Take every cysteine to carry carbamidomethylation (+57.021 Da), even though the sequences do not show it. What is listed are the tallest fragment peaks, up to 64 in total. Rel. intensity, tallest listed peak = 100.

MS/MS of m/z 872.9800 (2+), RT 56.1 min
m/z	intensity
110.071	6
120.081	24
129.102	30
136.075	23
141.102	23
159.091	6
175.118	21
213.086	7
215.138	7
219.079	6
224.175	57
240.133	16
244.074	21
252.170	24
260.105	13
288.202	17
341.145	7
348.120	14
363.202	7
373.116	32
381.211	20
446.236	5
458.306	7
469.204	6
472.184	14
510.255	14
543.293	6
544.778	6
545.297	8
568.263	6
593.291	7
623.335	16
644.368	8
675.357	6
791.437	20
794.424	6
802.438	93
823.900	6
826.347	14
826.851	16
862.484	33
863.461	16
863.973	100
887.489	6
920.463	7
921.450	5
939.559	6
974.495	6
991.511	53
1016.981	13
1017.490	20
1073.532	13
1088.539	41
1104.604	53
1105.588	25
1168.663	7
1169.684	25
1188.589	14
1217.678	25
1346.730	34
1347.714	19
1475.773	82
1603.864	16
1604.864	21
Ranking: {"[Acetyl]-VKEEIIEAFVQELR": "confident"}
Modifications: acetylation on the N-terminus | Cleavages seen: 12 of 13 | Protein match: Vasodilator-stimulated phosphoprotein (VASP, P50552) | Observed mass: 1743.945 Da | Order taken from the database: Q11-E12
Peaks accounted for:
110.071	6	unknown
120.081	24	immonium F
129.102	30	unknown
136.075	23	unknown
141.102	23	unknown
159.091	6	unknown
175.118	21	y1
213.086	7	unknown
215.138	7	unknown
219.079	6	unknown
224.175	57	unknown
240.133	16	unknown
244.074	21	unknown
252.170	24	b2-H2O
260.105	13	unknown
288.202	17	y2
341.145	7	unknown
348.120	14	unknown
363.202	7	unknown
373.116	32	unknown
381.211	20	b3-H2O
446.236	5	internal AFVQ
458.306	7	unknown
469.204	6	unknown
472.184	14	unknown
510.255	14	b4-H2O
543.293	6	unknown
544.778	6	unknown
545.297	8	y4
568.263	6	unknown
593.291	7	unknown
623.335	16	b5-H2O
644.368	8	y5
675.357	6	unknown
791.437	20	y6
794.424	6	unknown
802.438	93	y13 2+
823.900	6	unknown
826.347	14	unknown
826.851	16	unknown
862.484	33	y7
863.461	16	unknown
863.973	100	parent-H2O 2+
887.489	6	unknown
920.463	7	unknown
921.450	5	unknown
939.559	6	unknown
974.495	6	y8-NH3
991.511	53	y8
1016.981	13	unknown
1017.490	20	unknown
1073.532	13	unknown
1088.539	41	unknown
1104.604	53	y9
1105.588	25	unknown
1168.663	7	unknown
1169.684	25	unknown
1188.589	14	unknown
1217.678	25	y10
1346.730	34	y11
1347.714	19	unknown
1475.773	82	y12
1603.864	16	y13
1604.864	21	y13 isotope

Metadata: Species of origin: Homo sapiens. Proteolytic enzyme: trypsin. The fragmentation method was HCD.